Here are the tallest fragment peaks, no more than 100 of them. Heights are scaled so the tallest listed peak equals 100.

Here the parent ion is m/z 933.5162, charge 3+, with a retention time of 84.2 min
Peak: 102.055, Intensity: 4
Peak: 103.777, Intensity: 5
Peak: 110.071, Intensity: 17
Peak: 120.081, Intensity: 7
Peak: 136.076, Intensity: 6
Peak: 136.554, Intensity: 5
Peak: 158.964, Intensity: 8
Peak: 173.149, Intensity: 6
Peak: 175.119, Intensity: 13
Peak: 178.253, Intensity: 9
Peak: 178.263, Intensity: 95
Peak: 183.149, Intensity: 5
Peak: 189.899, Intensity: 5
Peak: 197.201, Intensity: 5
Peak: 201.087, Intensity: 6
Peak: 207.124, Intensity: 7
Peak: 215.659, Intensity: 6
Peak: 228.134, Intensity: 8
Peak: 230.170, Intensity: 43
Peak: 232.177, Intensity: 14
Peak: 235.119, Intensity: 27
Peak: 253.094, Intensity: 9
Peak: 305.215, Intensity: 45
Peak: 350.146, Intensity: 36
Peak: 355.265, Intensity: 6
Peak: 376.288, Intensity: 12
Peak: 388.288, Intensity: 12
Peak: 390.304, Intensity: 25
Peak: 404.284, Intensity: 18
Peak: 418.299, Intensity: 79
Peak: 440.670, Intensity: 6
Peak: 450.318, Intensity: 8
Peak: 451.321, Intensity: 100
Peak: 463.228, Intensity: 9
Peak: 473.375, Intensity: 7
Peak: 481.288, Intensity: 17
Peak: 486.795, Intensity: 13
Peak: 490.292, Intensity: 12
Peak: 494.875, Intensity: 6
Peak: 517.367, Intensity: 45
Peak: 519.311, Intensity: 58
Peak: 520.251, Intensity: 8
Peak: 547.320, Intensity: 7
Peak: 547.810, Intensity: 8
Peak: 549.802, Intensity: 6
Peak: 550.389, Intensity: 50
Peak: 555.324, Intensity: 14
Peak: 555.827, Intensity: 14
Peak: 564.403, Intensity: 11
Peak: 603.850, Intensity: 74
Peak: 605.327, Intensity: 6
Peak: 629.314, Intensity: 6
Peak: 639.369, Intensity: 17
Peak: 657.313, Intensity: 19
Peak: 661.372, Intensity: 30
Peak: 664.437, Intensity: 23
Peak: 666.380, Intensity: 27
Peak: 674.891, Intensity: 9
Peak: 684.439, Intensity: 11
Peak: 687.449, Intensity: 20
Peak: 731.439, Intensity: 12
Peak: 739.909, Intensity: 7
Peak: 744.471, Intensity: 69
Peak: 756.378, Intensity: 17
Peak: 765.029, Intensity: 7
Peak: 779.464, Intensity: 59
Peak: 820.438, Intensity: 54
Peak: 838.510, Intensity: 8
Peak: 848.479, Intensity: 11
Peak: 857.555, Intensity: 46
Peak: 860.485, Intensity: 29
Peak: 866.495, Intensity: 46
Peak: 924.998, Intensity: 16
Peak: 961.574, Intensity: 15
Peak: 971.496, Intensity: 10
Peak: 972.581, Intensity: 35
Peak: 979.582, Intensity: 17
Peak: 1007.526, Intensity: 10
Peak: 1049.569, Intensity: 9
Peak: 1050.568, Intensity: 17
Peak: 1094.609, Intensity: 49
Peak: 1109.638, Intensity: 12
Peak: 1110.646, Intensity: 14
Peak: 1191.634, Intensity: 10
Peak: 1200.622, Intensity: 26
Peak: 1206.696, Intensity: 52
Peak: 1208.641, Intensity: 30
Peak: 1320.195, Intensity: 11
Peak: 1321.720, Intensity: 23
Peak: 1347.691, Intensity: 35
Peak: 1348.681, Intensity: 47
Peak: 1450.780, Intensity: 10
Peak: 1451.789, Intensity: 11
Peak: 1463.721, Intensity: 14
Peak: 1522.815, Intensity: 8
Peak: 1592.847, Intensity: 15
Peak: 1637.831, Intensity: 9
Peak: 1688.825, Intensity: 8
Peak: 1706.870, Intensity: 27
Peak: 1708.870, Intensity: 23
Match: (tmtpro)-IVFDSIDNLEAAPHDIGHVK(tmtpro) - 0.99
Mods: a TMTpro tag on the N-terminus and a TMTpro tag on K20
Molecular formula: C114[13C]14H202N28[15N]4O37
Matched intensity: 59%
Backbone bonds with an ion: 19 of 19
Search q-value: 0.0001
Species: Mus musculus
Observed mass: 2797.527 Da
Fragment ions: 102.055 immonium E, 110.071 immonium H, 120.081 immonium F, 201.087 internal-EA, 207.124 internal-PH-CO, 228.134 internal-NL, 235.119 internal-PH, 253.094 internal-HD, 305.215 cleaved tag, 350.146 internal-PHD, 390.304 a1, 418.299 b1, 451.321 y1, 463.228 internal-PHDI, 486.795 y6 2+, 517.367 b2, 520.251 internal-PHDIG, 550.389 y2, 555.324 y7 2+, 555.827 y7 2+ isotope, 603.850 y8 2+, 639.369 y9 2+, 657.313 internal-PHDIGH, 664.437 b3, 666.380 y10-NH3 2+, 674.891 y10 2+, 687.449 y3, 744.471 y4, 779.464 b4, 848.479 b5-H2O, 857.555 y5, 866.495 b5, 961.574 b6-H2O, 971.496 b15 2+, 972.581 y6, 979.582 b6, 1094.609 b7, 1109.638 y7, 1110.646 y7 isotope, 1191.634 b8-NH3, 1206.696 y8, 1208.641 b8, 1321.720 b9, 1450.780 b10, 1451.789 b10 isotope, 1592.847 b12

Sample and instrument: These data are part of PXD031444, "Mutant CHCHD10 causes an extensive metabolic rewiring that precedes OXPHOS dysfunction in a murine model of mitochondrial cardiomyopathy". The sample was sourced from Mus musculus. Conditions of this sample: material: heart. Digested with trypsin. Recorded with HCD fragmentation (instrument: Orbitrap Fusion Lumos).